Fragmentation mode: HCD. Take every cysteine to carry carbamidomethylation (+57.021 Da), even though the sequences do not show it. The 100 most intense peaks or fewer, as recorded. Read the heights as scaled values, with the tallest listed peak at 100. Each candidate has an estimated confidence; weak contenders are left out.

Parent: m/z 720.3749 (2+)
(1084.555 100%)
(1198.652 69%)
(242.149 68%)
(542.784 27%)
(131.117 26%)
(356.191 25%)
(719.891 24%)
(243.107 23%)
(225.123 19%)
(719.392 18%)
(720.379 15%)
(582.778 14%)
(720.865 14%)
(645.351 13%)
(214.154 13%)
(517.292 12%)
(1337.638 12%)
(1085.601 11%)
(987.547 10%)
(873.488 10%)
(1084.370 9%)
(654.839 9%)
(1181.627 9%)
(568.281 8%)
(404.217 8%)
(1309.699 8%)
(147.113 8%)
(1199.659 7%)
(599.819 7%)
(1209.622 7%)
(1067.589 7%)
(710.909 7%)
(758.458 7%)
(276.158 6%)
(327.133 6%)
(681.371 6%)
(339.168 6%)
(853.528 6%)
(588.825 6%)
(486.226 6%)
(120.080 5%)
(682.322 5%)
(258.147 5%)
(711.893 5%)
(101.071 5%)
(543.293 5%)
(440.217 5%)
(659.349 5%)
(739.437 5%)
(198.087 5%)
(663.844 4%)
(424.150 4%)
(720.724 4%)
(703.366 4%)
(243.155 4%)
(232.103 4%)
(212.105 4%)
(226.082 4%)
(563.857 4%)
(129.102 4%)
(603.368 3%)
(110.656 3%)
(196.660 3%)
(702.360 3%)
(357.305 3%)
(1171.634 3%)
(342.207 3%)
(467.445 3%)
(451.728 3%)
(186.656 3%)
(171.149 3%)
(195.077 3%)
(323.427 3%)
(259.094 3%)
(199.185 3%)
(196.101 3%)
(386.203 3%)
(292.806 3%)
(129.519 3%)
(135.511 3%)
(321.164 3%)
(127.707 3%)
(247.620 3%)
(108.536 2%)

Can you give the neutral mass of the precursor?
The expression (m/z − 1.00728) × 2 evaluates to 1438.735 Da.

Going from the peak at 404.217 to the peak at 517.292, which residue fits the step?
gap=113.075; residue=leucine or isoleucine (L/I); residue mass=113.084

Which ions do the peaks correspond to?
y1 +K (147.113), y2 +E (276.158), y3 +Q (404.217), y4 +L (517.292), y5 +Q (645.351), y9 (1084.555), y9++ (542.784), y11++ +QN (663.844), b2 +IQ (242.149), b3 +N (356.191), b6 +PND (682.322), y1-H2O (129.102), y2-H2O (258.147), y3-H2O (386.203), y11-H2O++ (654.839), b2-NH3 (225.123), b3-NH3 (339.168), a2 (214.154), parent++ (720.379), QN internal (243.107), immonium Q (101.071)

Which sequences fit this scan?
IQNPNDIQLQEK
Reliability: secure, 99%